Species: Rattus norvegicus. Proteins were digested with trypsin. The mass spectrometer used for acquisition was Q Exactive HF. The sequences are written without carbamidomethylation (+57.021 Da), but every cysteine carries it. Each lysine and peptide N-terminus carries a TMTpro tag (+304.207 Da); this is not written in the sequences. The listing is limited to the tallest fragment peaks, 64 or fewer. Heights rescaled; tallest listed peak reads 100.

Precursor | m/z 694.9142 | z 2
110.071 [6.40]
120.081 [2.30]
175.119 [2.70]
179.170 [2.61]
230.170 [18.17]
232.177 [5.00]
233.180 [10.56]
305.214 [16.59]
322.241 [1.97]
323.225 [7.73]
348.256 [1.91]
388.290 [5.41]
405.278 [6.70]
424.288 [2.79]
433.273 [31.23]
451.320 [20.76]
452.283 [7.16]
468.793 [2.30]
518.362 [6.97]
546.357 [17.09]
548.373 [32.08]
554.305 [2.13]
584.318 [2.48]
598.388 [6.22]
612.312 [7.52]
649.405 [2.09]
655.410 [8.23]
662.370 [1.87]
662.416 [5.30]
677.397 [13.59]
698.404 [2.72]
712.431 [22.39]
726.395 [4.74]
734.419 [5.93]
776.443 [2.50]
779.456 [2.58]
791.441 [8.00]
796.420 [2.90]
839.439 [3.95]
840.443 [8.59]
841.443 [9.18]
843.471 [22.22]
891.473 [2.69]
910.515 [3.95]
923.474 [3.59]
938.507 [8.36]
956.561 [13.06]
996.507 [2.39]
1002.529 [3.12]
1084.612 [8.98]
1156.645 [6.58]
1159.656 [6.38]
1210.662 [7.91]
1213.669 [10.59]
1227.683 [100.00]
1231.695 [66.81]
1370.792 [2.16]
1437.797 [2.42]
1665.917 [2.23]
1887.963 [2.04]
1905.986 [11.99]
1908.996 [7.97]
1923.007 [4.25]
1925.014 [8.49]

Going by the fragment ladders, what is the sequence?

The precursor at m/z 694.9142, charge 2+, has a neutral mass of 1387.814 Da.

Reading from the C-terminal end, the y series starts at water plus a proton (19.018):
y1 451.320: +432.302 = K(+304.21)
y2 598.388: +147.068 = F
y3 655.410: +57.022 = G
y4 712.431: +57.021 = G
y5 843.471: +131.040 = M
y6 956.561: +113.090 = L/I
Gap from the last y ion to MH+: 432.26 = Q with the terminal +304.21

The b series goes from the N-terminus, and its starting value is a proton (1.007):
b1 433.273: +432.266 = Q with the terminal +304.21
b2 546.357: +113.084 = L/I
b3 677.397: +131.040 = M
b4 734.419: +57.022 = G
b5 791.441: +57.022 = G
b6 938.507: +147.066 = F
Last b ion to whole peptide (MH+, less water): 432.30 = K(+304.21)

Matched to QIMGGFK, 1387.814 Da calc. Note that the steps do not separate L from I.

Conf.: confident, 99%
Labelled peaks: 120.081 -> imm F; 305.214 -> whole tag; 405.278 -> a1; 433.273 -> b1; 451.320 -> y1; 518.362 -> a2; 546.357 -> b2; 598.388 -> y2; 649.405 -> a3; 655.410 -> y3; 677.397 -> b3; 712.431 -> y4; 734.419 -> b4; 791.441 -> b5; 843.471 -> y5; 910.515 -> a6; 938.507 -> b6; 956.561 -> y6